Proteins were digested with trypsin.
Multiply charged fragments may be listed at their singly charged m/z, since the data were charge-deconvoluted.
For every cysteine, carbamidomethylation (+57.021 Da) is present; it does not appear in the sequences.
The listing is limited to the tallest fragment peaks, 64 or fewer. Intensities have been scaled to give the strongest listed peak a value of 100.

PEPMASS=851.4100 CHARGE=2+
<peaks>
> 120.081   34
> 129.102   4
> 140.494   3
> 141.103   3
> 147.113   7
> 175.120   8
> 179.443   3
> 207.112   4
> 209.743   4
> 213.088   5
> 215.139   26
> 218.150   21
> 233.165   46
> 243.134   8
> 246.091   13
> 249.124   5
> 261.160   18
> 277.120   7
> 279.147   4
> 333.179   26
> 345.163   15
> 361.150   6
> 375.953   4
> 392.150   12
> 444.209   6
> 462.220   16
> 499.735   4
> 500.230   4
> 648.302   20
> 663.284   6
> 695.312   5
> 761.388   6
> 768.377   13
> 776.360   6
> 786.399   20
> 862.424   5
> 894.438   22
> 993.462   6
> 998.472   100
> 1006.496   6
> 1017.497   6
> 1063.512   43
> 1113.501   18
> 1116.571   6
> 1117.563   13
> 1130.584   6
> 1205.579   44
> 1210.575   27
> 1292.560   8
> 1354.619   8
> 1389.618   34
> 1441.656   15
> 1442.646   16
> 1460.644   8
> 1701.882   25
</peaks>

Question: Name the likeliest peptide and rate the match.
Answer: IFSGSFGGSTLWEN[Deamidated]AK (99%)

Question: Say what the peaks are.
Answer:
y1+ 147.113
y2+ 218.150
y3+ 333.179
y4+ 462.220
y5+ 648.302
y6+ 761.388
y7+ 862.424
y9+ 1006.496
y10+ 1063.512
y11+ 1210.575
y13+ 1354.619
y14+ 1441.656
b2+ 261.160
y1-H2O+ 129.102
y4-H2O+ 444.209
a2+ 233.165
F immonium 120.081

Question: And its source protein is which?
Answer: Ribosome biogenesis protein BRX1 homolog (LOC113495473, A0A7E5VP27, Trichoplusia ni), residues 232 to 247.